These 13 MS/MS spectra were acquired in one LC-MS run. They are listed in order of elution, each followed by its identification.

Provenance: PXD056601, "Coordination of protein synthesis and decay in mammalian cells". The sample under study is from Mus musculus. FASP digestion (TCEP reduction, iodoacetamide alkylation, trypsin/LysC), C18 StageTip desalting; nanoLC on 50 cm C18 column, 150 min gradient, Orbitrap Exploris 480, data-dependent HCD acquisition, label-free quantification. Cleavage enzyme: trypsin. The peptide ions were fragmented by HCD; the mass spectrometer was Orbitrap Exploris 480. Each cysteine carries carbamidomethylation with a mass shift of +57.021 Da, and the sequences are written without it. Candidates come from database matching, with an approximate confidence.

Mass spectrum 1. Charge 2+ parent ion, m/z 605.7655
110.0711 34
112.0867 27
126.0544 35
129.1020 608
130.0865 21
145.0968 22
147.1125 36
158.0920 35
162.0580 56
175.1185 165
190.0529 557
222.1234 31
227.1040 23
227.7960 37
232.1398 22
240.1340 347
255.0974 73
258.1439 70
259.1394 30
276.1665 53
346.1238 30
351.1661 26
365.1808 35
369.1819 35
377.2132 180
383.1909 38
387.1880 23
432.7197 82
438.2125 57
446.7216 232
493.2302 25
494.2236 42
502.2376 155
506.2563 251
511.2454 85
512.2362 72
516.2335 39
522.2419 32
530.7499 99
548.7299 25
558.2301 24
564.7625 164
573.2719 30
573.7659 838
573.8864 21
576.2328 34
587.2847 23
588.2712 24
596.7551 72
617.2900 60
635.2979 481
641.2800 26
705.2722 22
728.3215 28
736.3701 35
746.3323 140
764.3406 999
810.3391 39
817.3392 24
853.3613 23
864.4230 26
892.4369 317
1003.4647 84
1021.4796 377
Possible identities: {"[Acetyl]-M[Oxidation]EKEEETTR": "99%"}
Source protein: AHNAK nucleoprotein (Ahnak, E9Q616); Protein positions: 1-9; Protein's organism: Mus musculus
Peak labels: [(112.0867, "immonium R-NH3"), (158.0920, "y1-NH3"), (162.0580, "a1"), (175.1185, "y1"), (190.0529, "b1"), (240.1340, "EK-H2O internal"), (255.0974, "b2-CH4SO"), (258.1439, "EK internal"), (259.1394, "y2-NH3"), (276.1665, "y2"), (377.2132, "y3"), (383.1909, "b3-CH4SO"), (387.1880, "EKE internal"), (438.2125, "y7-NH3++"), (446.7216, "y7++"), (502.2376, "y8-H2O++"), (506.2563, "y4"), (511.2454, "y8++"), (512.2362, "b4-CH4SO"), (516.2335, "EKEE internal"), (573.7659, "parent-CH4SO++"), (576.2328, "b4"), (596.7551, "parent-H2O++"), (617.2900, "y5-H2O"), (635.2979, "y5"), (641.2800, "b5-CH4SO"), (705.2722, "b5"), (746.3323, "y6-H2O"), (764.3406, "y6"), (892.4369, "y7"), (1003.4647, "y8-H2O"), (1021.4796, "y8")]

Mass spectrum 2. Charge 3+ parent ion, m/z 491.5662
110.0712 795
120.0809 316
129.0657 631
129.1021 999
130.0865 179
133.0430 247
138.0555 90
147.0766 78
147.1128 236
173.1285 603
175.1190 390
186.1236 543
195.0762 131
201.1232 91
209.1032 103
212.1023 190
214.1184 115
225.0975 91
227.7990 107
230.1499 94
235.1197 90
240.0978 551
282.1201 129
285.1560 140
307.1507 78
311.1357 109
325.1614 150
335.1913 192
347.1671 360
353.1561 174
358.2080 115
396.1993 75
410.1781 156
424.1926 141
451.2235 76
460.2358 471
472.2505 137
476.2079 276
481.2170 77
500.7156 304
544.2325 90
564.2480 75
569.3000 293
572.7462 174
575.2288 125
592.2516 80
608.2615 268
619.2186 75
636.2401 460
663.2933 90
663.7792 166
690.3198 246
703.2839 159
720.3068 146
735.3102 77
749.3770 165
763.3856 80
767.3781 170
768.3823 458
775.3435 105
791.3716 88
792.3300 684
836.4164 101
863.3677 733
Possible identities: {"SLKTDDDEPHTSK": "99%"}
Source protein: Inositol hexakisphosphate and diphosphoinositol-pentakisphosphate kinase 2 (Ppip5k2, Q6ZQB6); Protein positions: 930-942; Protein's organism: Mus musculus
Peak labels: [(110.0712, "immonium H"), (129.1021, "y1-H2O"), (130.0865, "y1-NH3"), (147.1128, "y1"), (173.1285, "a2"), (201.1232, "b2"), (285.1560, "y5++"), (335.1913, "y3"), (472.2505, "y4"), (569.3000, "y5"), (572.7462, "y10++"), (775.3435, "b7")]
Likely interfering peptide: EQAGSHAGVCEGDR/3 at m/z 491.54, with y1 175.1190, y3 347.1671, y4 476.2079, y5 636.2401, y6 735.3102, y7 792.3300, y8 863.3677

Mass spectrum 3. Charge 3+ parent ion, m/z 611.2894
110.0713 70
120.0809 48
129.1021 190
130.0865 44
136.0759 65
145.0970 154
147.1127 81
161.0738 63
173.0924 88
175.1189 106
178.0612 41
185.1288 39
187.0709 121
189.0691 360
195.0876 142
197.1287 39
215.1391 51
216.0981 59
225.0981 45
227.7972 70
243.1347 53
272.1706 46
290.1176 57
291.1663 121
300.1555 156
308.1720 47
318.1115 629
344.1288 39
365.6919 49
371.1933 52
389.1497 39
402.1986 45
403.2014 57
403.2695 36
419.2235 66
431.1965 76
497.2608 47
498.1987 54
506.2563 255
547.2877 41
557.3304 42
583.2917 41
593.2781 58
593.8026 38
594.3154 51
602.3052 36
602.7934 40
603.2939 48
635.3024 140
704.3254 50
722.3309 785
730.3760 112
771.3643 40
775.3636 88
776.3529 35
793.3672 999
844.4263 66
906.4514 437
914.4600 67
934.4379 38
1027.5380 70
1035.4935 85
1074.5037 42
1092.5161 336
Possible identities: {"TASQETELQNPDDGAKK": "90%"}
Source protein: Proliferation marker protein Ki-67 (Mki67, E9PVX6); Protein positions: 3059-3075; Protein's organism: Mus musculus
Peak labels: [(129.1021, "y1-H2O"), (130.0865, "y1-NH3"), (145.0970, "a2"), (147.1127, "y1"), (173.0924, "b2"), (365.6919, "y7++"), (403.2695, "y4"), (730.3760, "y7"), (844.4263, "y8")]
Likely interfering peptide: MGELASESQGSK/2 at m/z 612.28, with b2 189.0691, y3 291.1663, b3 318.1115, y4 419.2235, b4 431.1965, y5 506.2563, y6 635.3024, y7 722.3309, y8 793.3672, y9 906.4514, y10 1035.4935, y11 1092.5161

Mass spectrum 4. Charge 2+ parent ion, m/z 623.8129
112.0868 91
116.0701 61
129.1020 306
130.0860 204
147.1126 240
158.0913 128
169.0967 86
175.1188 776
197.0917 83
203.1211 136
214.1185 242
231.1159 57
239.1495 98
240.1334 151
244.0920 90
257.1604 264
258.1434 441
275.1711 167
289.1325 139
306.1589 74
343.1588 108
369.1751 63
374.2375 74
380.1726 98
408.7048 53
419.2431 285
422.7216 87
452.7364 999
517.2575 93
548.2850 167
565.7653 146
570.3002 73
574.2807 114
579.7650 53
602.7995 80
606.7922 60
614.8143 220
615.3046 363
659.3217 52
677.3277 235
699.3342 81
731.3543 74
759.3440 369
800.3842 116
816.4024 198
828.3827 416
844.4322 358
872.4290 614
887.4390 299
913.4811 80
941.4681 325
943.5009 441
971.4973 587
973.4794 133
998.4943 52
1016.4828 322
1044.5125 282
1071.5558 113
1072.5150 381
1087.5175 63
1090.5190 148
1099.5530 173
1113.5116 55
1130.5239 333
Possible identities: {"VNEAREELMR": "99%"}
Peak labels: [(112.0868, "immonium R-NH3"), (158.0913, "y1-NH3"), (175.1188, "y1"), (197.0917, "b2-NH3"), (214.1185, "b2"), (244.0920, "NE internal"), (289.1325, "y2-NH3"), (306.1589, "y2"), (343.1588, "b3"), (408.7048, "y6-NH3++"), (419.2431, "y3"), (452.7364, "y7++"), (517.2575, "y8++"), (548.2850, "y4"), (565.7653, "y9-NH3++"), (570.3002, "b5"), (574.2807, "y9++"), (615.3046, "parent-NH3++"), (659.3217, "y5-H2O"), (677.3277, "y5"), (699.3342, "b6"), (800.3842, "a7"), (816.4024, "y6-NH3"), (828.3827, "b7"), (887.4390, "y7-NH3"), (941.4681, "b8"), (1016.4828, "y8-NH3"), (1044.5125, "a9"), (1072.5150, "b9"), (1130.5239, "y9-NH3")]
Likely interfering peptide: MVDREQLVQK/2 at m/z 623.33, with y1 147.1126, b2 231.1159, y2 275.1711, y3 374.2375, b6 759.3440, b7 872.4290, b8 971.4973, b9 1099.5530

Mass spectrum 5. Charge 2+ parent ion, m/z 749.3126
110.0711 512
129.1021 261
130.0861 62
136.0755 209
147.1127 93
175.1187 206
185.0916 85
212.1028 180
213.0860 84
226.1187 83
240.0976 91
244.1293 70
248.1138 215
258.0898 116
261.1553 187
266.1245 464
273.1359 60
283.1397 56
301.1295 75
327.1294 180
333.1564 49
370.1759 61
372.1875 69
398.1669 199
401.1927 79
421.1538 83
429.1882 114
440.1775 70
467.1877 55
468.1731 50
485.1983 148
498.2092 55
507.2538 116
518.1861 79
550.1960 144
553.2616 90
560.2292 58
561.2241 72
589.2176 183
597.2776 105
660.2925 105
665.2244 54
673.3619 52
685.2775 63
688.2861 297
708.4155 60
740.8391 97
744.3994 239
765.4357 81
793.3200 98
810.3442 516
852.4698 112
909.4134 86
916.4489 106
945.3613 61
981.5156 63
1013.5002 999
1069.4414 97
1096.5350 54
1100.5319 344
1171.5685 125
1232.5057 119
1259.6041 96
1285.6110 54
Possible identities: {"GAHYCVPCYENK": "99%"}
Source protein: Four and a half LIM domains protein 3 (Fhl3, Q9R059); Protein positions: 146-157; Protein's organism: Mus musculus
Peak labels: [(110.0711, "immonium H"), (129.1021, "y1-H2O"), (130.0861, "y1-NH3"), (136.0755, "immonium Y"), (147.1127, "y1"), (244.1293, "y2-NH3"), (248.1138, "b3-H2O"), (261.1553, "y2"), (266.1245, "b3"), (372.1875, "y3-H2O"), (401.1927, "a4"), (421.1538, "PCY internal"), (429.1882, "b4"), (550.1960, "PCYE internal"), (553.2616, "y4"), (560.2292, "HYCV internal"), (561.2241, "a5"), (589.2176, "b5"), (660.2925, "a6"), (688.2861, "b6"), (793.3200, "y6-NH3"), (810.3442, "y6"), (909.4134, "y7"), (945.3613, "b8"), (1069.4414, "y8"), (1232.5057, "y9")]
Likely interfering peptide: DPNASPGDAGEQAIR/2 at m/z 749.35, with y1 175.1187, b2 213.0860, b3 327.1294, b4 398.1669, b5 485.1983, y6 673.3619, y7 744.3994, y9 916.4489, y10 1013.5002, y11 1100.5319, y12 1171.5685, y13 1285.6110

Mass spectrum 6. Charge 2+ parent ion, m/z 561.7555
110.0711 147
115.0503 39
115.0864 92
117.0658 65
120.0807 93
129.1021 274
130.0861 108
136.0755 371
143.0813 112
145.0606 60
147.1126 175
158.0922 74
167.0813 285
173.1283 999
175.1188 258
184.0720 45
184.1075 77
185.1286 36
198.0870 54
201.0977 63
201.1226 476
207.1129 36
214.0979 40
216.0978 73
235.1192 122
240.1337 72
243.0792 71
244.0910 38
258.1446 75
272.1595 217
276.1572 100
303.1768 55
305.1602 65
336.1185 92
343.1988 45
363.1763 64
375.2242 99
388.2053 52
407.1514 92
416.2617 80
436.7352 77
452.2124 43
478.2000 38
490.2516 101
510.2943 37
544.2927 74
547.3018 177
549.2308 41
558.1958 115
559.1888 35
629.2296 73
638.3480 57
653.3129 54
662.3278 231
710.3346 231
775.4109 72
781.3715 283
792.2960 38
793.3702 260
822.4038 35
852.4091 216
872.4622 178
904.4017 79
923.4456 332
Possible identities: {"GGSQMDMLQR": "99%"}
Source protein: Utrophin (Utrn, E9Q6R7); Protein positions: 1413-1422; Protein's organism: Mus musculus
Peak labels: [(115.0503, "b2"), (158.0922, "y1-NH3"), (175.1188, "y1"), (184.0720, "b3-H2O"), (303.1768, "y2"), (416.2617, "y3"), (452.2124, "y7-H2O++"), (547.3018, "y4"), (558.1958, "b6-H2O"), (662.3278, "y5"), (793.3702, "y6"), (904.4017, "y7-NH3")]
Likely interfering peptide: SLAAAGYDVEK/2 at m/z 562.29, with y1 147.1126, b2 201.1226, b3 272.1595, y2 276.1572, b4 343.1988, y3 375.2242, y4 490.2516, y5 653.3129, y6 710.3346, y7 781.3715, y8 852.4091, y9 923.4456

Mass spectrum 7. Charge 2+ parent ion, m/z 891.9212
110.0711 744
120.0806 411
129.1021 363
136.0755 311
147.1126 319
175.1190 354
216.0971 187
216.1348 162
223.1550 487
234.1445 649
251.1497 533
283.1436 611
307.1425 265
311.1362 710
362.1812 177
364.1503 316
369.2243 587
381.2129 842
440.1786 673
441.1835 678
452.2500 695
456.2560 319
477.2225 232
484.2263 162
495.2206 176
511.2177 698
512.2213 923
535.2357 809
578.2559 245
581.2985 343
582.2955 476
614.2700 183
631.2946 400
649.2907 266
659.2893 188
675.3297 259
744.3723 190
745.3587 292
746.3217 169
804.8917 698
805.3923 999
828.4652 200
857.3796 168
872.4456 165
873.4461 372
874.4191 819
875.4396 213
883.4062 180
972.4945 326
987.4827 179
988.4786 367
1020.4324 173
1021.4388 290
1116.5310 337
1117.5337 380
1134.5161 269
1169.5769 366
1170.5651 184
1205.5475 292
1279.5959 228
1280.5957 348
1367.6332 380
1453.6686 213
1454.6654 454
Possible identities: {"HLEDAGSTPSIGENDLK": "90%"}
Source protein: Rapamycin-insensitive companion of mTOR (Rictor, Q6QI06); Protein positions: 1167-1183; Protein's organism: Mus musculus
Peak labels: [(110.0711, "immonium H"), (129.1021, "y1-H2O"), (147.1126, "y1"), (223.1550, "a2"), (251.1497, "b2"), (362.1812, "b3-H2O"), (495.2206, "b4"), (675.3297, "y6"), (875.4396, "y8"), (883.4062, "parent-NH3++"), (972.4945, "y9")]

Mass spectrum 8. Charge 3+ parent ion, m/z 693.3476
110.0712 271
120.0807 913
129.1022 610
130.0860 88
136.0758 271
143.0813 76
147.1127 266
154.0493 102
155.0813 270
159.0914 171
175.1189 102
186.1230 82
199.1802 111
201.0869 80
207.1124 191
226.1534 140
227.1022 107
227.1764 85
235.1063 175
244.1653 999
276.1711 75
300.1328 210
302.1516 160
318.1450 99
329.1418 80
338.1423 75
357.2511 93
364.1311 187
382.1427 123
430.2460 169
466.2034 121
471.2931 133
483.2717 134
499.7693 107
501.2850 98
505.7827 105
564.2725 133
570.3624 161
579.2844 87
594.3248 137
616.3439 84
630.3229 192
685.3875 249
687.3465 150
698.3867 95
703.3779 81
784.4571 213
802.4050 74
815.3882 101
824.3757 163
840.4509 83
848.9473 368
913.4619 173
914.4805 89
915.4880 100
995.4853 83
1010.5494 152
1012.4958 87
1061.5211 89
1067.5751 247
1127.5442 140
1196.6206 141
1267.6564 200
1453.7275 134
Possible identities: {"FSM[Oxidation]PGFKAEGPEVDVNLPK": "99%"}
Source protein: AHNAK nucleoprotein (Ahnak, E9Q616); Protein's organism: Mus musculus
Peak labels: [(120.0807, "immonium F"), (129.1022, "y1-H2O"), (130.0860, "y1-NH3"), (147.1127, "y1"), (155.0813, "PG internal"), (201.0869, "AE internal"), (207.1124, "a2"), (226.1534, "y2-H2O"), (227.1022, "PE internal"), (235.1063, "b2"), (244.1653, "y2"), (276.1711, "FK internal"), (302.1516, "PGF internal"), (318.1450, "b3-CH4SO"), (357.2511, "y3"), (364.1311, "b3-H2O"), (382.1427, "b3"), (430.2460, "PGFK internal"), (471.2931, "y4"), (501.2850, "PGFKA internal"), (505.7827, "y9++"), (570.3624, "y5"), (630.3229, "PGFKAE internal"), (685.3875, "y6"), (687.3465, "parent-H2O+++"), (698.3867, "y13++"), (784.4571, "y7"), (848.9473, "y16++"), (913.4619, "y17-H2O++"), (1010.5494, "y9"), (1067.5751, "y10"), (1196.6206, "y11"), (1267.6564, "y12")]

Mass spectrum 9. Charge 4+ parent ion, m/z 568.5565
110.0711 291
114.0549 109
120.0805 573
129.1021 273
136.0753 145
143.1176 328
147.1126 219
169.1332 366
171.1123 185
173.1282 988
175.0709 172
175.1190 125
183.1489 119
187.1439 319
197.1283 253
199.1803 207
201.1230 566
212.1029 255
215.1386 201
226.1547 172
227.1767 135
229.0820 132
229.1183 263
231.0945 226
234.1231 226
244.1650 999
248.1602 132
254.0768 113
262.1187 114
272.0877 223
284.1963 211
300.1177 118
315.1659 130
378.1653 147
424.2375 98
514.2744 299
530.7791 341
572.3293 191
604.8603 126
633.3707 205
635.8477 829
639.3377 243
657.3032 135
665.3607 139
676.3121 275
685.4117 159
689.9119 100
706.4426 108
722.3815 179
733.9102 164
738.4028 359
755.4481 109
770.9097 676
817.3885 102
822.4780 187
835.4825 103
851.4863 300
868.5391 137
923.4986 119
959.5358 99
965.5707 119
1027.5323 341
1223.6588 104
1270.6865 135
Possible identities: {"SLNFTEIPVPLHDGHITGVPK": "90%"}
Source protein: Junctional cadherin 5-associated protein (Jcad, Q5DTX6); Protein positions: 235-255; Protein's organism: Mus musculus
Peak labels: [(110.0711, "immonium H"), (120.0805, "immonium F"), (129.1021, "y1-H2O"), (147.1126, "y1"), (173.1282, "a2"), (201.1230, "b2"), (226.1547, "y2-H2O"), (244.1650, "y2"), (315.1659, "b3"), (378.1653, "FTE internal"), (424.2375, "y12+++"), (530.7791, "y10++"), (635.8477, "y12++"), (733.9102, "y14++"), (923.4986, "y9"), (1027.5323, "y19-NH3++"), (1270.6865, "y12")]
Likely interfering peptide: GIILVYDITK/2 at m/z 567.84, with b2 171.1123, y2 248.1602, b3 284.1963, y5 639.3377, y6 738.4028, y7 851.4863

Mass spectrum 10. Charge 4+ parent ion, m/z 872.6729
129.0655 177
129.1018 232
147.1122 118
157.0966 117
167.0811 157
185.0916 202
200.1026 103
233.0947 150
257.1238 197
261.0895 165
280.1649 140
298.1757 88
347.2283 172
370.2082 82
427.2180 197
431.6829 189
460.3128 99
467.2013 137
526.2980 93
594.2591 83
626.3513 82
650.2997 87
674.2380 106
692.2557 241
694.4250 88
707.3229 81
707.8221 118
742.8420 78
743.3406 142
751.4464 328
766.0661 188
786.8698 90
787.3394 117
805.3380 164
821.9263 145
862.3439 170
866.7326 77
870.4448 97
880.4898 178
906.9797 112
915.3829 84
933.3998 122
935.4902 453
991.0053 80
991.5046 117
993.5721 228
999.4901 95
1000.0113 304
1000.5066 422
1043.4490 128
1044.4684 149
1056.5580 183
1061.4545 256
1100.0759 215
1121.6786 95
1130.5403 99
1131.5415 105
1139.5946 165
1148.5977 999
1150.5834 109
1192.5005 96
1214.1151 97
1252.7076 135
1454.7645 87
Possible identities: {"MEGGSTEIGAQMPSLEGGLSTSDMKLEGPHLSLK": "99%"}
Source protein: AHNAK nucleoprotein (Ahnak, E9Q616); Protein positions: 5028-5061; Protein's organism: Mus musculus
Peak labels: [(129.0655, "GA internal"), (129.1018, "y1-H2O"), (147.1122, "y1"), (157.0966, "PS-CO internal"), (167.0811, "PS-H2O internal"), (185.0916, "PS internal"), (200.1026, "AQ internal"), (233.0947, "a2"), (257.1238, "GAQ internal"), (261.0895, "b2"), (280.1649, "PSL-H2O internal"), (298.1757, "PSL internal"), (347.2283, "y3"), (370.2082, "IGAQ internal"), (427.2180, "PSLE internal"), (460.3128, "y4"), (674.2380, "b7-H2O"), (692.2557, "b7"), (694.4250, "y6"), (751.4464, "y7"), (766.0661, "y22+++"), (805.3380, "b8"), (821.9263, "y15++"), (880.4898, "y8"), (906.9797, "y17++"), (915.3829, "b10-H2O"), (933.3998, "b10"), (935.4902, "y18++"), (991.0053, "y19-H2O++"), (991.5046, "y19-NH3++"), (993.5721, "y9"), (1000.0113, "y19++"), (1000.5066, "y19++ iso1"), (1043.4490, "b11-H2O"), (1056.5580, "y20++"), (1061.4545, "b11"), (1100.0759, "y21++"), (1139.5946, "y22-H2O++"), (1148.5977, "y22++"), (1192.5005, "b12"), (1214.1151, "y23++"), (1252.7076, "y11"), (1454.7645, "y13")]
Likely interfering peptide: KPDRDDWESGLNAMECALHLEK/3 at m/z 872.07, with y4 526.2980, y7 870.4448, y8 999.4901, y9 1130.5403

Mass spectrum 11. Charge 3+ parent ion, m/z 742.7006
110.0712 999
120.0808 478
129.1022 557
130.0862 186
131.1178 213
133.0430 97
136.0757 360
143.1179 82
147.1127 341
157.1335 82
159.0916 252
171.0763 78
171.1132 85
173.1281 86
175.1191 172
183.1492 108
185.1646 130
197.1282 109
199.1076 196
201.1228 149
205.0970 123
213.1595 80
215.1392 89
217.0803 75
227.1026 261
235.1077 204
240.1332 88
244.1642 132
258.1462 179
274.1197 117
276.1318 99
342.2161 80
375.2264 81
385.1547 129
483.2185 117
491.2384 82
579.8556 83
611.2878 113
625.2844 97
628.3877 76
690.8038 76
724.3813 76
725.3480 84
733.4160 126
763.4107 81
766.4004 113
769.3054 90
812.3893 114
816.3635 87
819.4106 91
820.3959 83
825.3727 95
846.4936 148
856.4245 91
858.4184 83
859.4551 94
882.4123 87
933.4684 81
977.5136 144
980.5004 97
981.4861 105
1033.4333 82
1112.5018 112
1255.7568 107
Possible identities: {"LCSDIHDTLGHMLSSLAVEK": "90%"}
Source protein: HEAT repeat-containing protein 5B (Heatr5b, Q8C547); Protein positions: 1165-1184; Protein's organism: Mus musculus
Peak labels: [(110.0712, "immonium H"), (129.1022, "y1-H2O"), (130.0862, "y1-NH3"), (133.0430, "immonium C(cam)"), (147.1127, "y1"), (258.1462, "y2-H2O"), (274.1197, "b2"), (375.2264, "y3"), (625.2844, "b11++"), (690.8038, "b12++"), (733.4160, "y7"), (819.4106, "y15++"), (825.3727, "b15-H2O++"), (846.4936, "y8"), (933.4684, "y17++"), (1112.5018, "b10")]

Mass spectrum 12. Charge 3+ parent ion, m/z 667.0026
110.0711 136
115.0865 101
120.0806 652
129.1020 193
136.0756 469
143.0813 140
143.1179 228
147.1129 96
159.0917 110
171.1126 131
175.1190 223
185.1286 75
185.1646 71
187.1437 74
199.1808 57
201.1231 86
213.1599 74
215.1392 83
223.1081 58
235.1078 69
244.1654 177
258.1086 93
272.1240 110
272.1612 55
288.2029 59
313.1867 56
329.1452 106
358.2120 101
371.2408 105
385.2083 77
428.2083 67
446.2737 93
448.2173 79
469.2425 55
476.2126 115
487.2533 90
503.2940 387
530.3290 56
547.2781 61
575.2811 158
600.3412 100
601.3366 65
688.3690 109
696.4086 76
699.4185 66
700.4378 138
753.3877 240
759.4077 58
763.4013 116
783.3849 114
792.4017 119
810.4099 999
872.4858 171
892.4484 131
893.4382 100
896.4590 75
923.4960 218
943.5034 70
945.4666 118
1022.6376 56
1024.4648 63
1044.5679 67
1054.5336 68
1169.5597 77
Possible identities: {"FDGGVVIAADMLGSYGSLAR": "99%"}
Source protein: Proteasome subunit beta type-4 (Psmb4, P99026); Protein positions: 61-80; Protein's organism: Mus musculus
Peak labels: [(115.0865, "AA-CO internal"), (120.0806, "immonium F"), (136.0756, "immonium Y"), (143.0813, "AA internal"), (143.1179, "LG-CO internal"), (171.1126, "LG internal"), (175.1190, "y1"), (185.1286, "IA internal"), (185.1646, "VI-CO internal"), (201.1231, "SL internal"), (213.1599, "VI internal"), (235.1078, "a2"), (258.1086, "AAD internal"), (272.1612, "SLA internal"), (313.1867, "GGVV internal"), (329.1452, "DGGV internal"), (446.2737, "y4"), (448.2173, "a5"), (476.2126, "b5"), (503.2940, "y5"), (575.2811, "b6"), (688.3690, "b7"), (753.3877, "y7"), (759.4077, "b8"), (792.4017, "y8-H2O"), (810.4099, "y8"), (923.4960, "y9"), (945.4666, "b10"), (1054.5336, "y10"), (1169.5597, "y11")]

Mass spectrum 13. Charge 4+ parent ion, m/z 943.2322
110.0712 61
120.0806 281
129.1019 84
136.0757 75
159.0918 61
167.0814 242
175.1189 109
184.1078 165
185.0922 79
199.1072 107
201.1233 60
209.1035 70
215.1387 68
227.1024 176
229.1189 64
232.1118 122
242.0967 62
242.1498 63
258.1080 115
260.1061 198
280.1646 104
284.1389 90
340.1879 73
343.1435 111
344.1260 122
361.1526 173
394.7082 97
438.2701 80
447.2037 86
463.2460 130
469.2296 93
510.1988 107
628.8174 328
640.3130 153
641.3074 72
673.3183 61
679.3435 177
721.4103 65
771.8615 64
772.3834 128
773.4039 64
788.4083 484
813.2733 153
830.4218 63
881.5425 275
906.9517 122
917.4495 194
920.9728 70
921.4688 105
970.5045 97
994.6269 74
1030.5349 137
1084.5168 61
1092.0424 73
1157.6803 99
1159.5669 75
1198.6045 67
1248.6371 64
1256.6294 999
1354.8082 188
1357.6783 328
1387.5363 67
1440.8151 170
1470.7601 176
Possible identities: {"QMTPSLPEAFLDKGVTDLQEVITPEIEPLDCKR": "90%"}
Source protein: A-kinase anchor protein 13 (Akap13, E9Q394); Protein positions: 1106-1138; Protein's organism: Mus musculus
Peak labels: [(120.0806, "immonium F"), (167.0814, "PS-H2O internal"), (175.1189, "y1"), (185.0922, "PS internal"), (199.1072, "TP internal"), (201.1233, "SL internal"), (215.1387, "IT internal"), (227.1024, "PE internal"), (229.1189, "LD internal"), (232.1118, "a2"), (242.0967, "b2-H2O"), (242.1498, "LQ internal"), (258.1080, "QE internal"), (260.1061, "b2"), (340.1879, "LPE internal"), (343.1435, "b3-H2O"), (344.1260, "b3-NH3"), (361.1526, "b3"), (394.7082, "y6++"), (463.2460, "y3"), (469.2296, "PEIE internal"), (628.8174, "y10++"), (640.3130, "b6-H2O"), (673.3183, "PEAFLD internal"), (679.3435, "y11++"), (788.4083, "y6"), (906.9517, "b17-H2O++"), (917.4495, "y7"), (970.5045, "y16++"), (1030.5349, "y8"), (1084.5168, "b10-H2O"), (1092.0424, "b20-H2O++"), (1159.5669, "y9"), (1248.6371, "b23-H2O++"), (1256.6294, "y10"), (1357.6783, "y11"), (1470.7601, "y12")]